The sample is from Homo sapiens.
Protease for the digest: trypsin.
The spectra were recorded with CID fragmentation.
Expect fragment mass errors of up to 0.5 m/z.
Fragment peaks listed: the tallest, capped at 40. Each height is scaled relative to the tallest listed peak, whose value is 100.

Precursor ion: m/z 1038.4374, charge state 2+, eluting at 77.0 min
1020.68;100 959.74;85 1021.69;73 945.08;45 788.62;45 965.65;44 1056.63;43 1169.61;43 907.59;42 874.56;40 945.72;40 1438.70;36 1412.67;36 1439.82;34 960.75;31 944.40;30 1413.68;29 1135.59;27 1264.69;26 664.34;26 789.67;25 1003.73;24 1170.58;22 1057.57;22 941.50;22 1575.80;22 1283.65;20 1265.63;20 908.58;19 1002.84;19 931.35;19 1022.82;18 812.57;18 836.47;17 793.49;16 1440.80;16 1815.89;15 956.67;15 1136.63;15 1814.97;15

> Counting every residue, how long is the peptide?
The peptide has 18 residues.

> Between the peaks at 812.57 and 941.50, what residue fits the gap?
It works out to 128.93, which fits glutamate (E) (residue mass 129.04).

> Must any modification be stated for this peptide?
Modified: yes (propionamide on C8 and carbamidomethylation on C14).

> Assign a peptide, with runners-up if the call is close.
ASGLGDHC(+71.04)EDINEC(+57.02)LEDK
Estimated probability: 0.90
Runners-up: -

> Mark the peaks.
664.34 -> y5+; 788.62 -> y12++; 793.49 -> y6+; 812.57 -> b8+; 874.56 -> y14++; 907.59 -> y7+; 908.58 -> y7+ isotope; 931.35 -> y15++; 941.50 -> b9+; 959.74 -> y16++; 965.65 -> b17++; 1020.68 -> y8+; 1021.69 -> y8+ isotope; 1056.63 -> b10+; 1057.57 -> b10+ isotope; 1135.59 -> y9+; 1136.63 -> y9+ isotope; 1169.61 -> b11+; 1170.58 -> b11+ isotope; 1264.69 -> y10+; 1283.65 -> b12+; 1412.67 -> b13+; 1413.68 -> b13+ isotope; 1438.70 -> y11+; 1439.82 -> y11+ isotope; 1575.80 -> y12+; 1814.97 -> b16+; 1815.89 -> b16+ isotope